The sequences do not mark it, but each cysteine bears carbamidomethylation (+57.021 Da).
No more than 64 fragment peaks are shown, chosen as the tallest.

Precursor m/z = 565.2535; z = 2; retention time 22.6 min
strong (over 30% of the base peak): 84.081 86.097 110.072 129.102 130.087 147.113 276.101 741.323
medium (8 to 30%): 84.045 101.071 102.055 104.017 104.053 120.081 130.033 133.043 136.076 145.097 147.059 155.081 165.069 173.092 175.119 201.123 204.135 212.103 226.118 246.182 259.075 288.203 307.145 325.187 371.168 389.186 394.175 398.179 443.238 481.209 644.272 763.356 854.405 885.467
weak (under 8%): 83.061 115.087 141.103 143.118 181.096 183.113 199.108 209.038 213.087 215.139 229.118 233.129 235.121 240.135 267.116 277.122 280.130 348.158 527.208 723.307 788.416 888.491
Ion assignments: 147.113 y1 +K, 307.145 y2 +C, 394.175 y3 +S, 481.209 y4 +S, 644.272 y5 +Y, 741.323 y6 +P, 371.168 y6++, 854.405 y7 +L, 276.101 b2 +M(+15.99)Q, 389.186 b3 +L, 129.102 y1-H2O, 130.087 y1-NH3, 723.307 y6-H2O, 212.103 b2-CH4SO, 259.075 b2-NH3, 325.187 b3-CH4SO, 348.158 int(PYS), 84.045 immonium Q-NH3, 84.081 immonium K-NH3, 86.097 immonium L/I, 101.071 immonium Q, 104.053 immonium M, 133.043 immonium C(cam), 136.076 immonium Y
Candidate: M(+15.99)QLPYSSCK [99%]
Modified residues: oxidation on M1
Molecular formula: C47H76N12O16S2
Precursor error: -1.7 ppm
Intensity explained: 59%
Bonds covered: 7 of 8
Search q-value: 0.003
Neutral mass: 1128.492 Da
Cleavage: one end was not made by the enzyme
Order not shown by the fragments: M1-Q2

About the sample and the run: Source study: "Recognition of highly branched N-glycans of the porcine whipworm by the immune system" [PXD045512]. Sample organism: Trichuris suis. The protease used was trypsin. The experiment used Q Exactive as its mass spectrometer.